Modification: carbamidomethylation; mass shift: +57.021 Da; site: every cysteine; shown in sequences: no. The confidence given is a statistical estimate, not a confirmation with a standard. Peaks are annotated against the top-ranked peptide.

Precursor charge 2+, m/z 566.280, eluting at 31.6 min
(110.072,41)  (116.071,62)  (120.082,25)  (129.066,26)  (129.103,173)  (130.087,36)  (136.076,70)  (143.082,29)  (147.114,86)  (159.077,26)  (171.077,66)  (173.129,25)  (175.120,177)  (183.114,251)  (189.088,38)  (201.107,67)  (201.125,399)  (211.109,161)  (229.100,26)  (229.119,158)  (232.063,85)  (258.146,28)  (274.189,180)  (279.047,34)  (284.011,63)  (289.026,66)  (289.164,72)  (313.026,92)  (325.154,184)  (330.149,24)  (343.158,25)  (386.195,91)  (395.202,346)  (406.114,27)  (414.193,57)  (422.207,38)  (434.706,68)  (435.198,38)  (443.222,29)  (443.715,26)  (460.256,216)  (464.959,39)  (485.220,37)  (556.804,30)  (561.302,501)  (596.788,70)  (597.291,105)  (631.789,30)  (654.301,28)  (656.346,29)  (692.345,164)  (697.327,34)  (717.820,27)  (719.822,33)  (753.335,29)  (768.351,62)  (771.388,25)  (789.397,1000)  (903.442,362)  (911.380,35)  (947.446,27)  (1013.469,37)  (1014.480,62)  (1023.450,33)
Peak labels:
175.120	y1 +R
274.189	y2 +V
460.256	y4 +GE
561.302	y5 +T
692.345	y6 +M
789.397	y7 +P
395.202	y7²⁺
903.442	y8 +N
229.119	b2 +EV
771.388	y7-H2O
386.195	y7-H2O²⁺
443.715	y8-NH3²⁺
211.109	b2-H2O
325.154	b3-H2O
422.207	b4-H2O
654.301	b6-H2O
201.125	a2
159.077	int. TG
201.107	int. PM-CO
229.100	int. PM
330.149	int. PMT
Shortlist:
1. EVNPMTGEVR (confidence 0.99)
Modifications: none | Share of listed intensity explained: 64% | Cleavages seen: 7 of 9 | From protein: Protocadherin beta-16 (PCDHB16, Q9NRJ7) | Protein positions: 293-302 | Organism: Homo sapiens | Order taken from the database: E1-V2, G7-E8

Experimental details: The sample under study is from Homo sapiens. The experiment used HCD for fragmentation.